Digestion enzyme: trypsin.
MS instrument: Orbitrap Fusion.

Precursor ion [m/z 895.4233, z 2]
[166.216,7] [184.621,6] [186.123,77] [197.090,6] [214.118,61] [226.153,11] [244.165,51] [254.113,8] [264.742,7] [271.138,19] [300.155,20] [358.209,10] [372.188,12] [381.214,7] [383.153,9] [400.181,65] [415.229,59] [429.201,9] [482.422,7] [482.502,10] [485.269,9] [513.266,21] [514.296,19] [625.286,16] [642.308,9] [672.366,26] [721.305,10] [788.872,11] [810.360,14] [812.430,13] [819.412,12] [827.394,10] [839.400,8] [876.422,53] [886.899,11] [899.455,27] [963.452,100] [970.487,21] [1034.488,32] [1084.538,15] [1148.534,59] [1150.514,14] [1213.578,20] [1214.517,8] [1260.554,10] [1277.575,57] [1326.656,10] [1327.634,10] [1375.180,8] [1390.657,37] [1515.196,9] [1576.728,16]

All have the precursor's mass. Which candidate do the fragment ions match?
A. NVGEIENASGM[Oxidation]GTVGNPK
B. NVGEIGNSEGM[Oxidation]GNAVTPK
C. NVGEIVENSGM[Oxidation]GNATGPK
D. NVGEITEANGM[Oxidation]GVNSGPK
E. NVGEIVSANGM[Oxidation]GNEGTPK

A, sequence NVGEIENASGM[Oxidation]GTVGNPK.

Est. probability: 99%
Labelled peaks: 244.165 [y2]; 358.209 [y3]; 415.229 [y4]; 514.296 [y5]; 672.366 [y7]; 876.422 [y9]; 963.452 [y10]; 1034.488 [y11]; 1148.534 [y12]; 1277.575 [y13]; 1390.657 [y14]; 1576.728 [y16]; 788.872 [y16 2+]; 214.118 [b2]; 271.138 [b3]; 400.181 [b4]; 513.266 [b5]; 642.308 [b6]; 827.394 [b8]; 226.153 [y2-H2O]; 899.455 [y10-CH4SO]; 970.487 [y11-CH4SO]; 1084.538 [y12-CH4SO]; 1213.578 [y13-CH4SO]; 1260.554 [y13-NH3]; 1326.656 [y14-CH4SO]; 197.090 [b2-NH3]; 254.113 [b3-NH3]; 383.153 [b4-NH3]; 625.286 [b6-NH3]; 810.360 [b8-NH3]; 186.123 [a2]; 372.188 [a4]; 485.269 [a5]; 886.899 [prec-NH3 2+]; 300.155 [internal GEI]